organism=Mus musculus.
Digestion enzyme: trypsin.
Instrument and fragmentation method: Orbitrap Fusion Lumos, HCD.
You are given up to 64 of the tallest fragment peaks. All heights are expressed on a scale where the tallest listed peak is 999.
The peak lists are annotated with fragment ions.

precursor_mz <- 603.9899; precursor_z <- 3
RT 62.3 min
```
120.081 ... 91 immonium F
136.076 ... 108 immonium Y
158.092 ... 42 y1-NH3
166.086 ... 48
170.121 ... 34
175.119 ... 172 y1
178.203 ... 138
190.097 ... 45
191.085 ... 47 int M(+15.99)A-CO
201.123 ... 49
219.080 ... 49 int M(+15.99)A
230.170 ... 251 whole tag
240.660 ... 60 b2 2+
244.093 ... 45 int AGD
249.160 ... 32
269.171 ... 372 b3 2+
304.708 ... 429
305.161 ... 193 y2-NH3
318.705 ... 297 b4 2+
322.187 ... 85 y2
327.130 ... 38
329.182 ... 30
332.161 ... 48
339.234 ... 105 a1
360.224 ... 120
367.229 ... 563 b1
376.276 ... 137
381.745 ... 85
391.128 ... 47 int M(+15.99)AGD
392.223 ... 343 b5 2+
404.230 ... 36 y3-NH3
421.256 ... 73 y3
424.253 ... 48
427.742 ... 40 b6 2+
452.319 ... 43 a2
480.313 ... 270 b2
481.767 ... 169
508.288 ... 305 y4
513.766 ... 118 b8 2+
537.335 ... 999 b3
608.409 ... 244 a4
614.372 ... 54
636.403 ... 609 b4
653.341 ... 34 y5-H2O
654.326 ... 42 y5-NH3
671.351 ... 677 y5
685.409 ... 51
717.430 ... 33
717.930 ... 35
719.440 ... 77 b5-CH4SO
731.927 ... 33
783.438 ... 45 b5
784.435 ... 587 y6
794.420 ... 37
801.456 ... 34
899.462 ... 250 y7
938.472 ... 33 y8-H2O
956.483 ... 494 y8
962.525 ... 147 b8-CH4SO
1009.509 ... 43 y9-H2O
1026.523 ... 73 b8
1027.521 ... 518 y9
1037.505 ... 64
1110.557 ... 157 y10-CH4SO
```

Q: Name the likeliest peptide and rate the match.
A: (+229.16)-HLGVM(+15.99)AGDIYSVFR, probability 99%

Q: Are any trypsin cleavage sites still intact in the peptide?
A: Zero.